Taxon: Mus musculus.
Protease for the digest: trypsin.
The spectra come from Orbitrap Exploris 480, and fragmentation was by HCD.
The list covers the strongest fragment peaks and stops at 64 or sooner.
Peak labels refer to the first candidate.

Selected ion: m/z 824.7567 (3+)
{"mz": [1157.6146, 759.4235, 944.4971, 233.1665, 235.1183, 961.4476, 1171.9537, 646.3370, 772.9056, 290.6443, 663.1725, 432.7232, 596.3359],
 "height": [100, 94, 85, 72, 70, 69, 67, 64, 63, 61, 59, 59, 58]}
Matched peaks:
y5	646.3370
y6 +L	759.4235
y8 +AN	944.4971
b10	1157.6146
a2	233.1665
internal PH	235.1183
Best match: IFPHLYLGSEWNAANLEELQK (60%)
Measured neutral mass: 2471.248 Da